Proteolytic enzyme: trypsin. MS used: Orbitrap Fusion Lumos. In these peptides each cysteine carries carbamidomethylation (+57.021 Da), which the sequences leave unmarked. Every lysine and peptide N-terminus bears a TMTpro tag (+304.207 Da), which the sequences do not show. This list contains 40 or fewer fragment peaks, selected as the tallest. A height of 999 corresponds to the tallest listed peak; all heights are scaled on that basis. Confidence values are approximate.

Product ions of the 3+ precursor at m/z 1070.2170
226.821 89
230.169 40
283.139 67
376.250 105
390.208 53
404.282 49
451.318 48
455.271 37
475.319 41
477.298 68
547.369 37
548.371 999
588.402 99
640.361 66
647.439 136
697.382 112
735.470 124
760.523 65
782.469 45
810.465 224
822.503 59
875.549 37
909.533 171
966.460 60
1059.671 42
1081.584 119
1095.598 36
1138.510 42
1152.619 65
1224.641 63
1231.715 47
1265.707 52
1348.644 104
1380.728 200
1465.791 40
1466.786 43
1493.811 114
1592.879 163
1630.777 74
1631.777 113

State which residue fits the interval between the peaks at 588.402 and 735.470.
Between the peaks lies a gap of 147.068, matching phenylalanine (F), for which the residue mass is 147.068.

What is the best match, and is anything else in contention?
1. VALFSTGDELQLPGQPLGDGQIYDTNR | 99%

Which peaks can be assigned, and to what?
283.139 → internal PGQ
390.208 → y3+
404.282 → b1+
475.319 → b2+
588.402 → b3+
735.470 → b4+
822.503 → b5+
966.460 → y8+
1095.598 → b8+
1138.510 → y10+
1224.641 → b9+
1348.644 → y12+
1465.791 → b11+
1466.786 → b11+ isotope
1630.777 → y15+
1631.777 → y15+ isotope
Probable co-eluting peptide: ATYGIVGDALDIVPK (2+, m/z 1070.63): y1+ 451.318, b2+ 477.298, y2+ 548.371, b3+ 640.361, y3+ 647.439, b4+ 697.382, y4+ 760.523, b5+ 810.465, y5+ 875.549, b6+ 909.533, y7+ 1059.671, b8+ 1081.584, b9+ 1152.619, y9+ 1231.715, b10+ 1265.707, b11+ 1380.728, b12+ 1493.811, b13+ 1592.879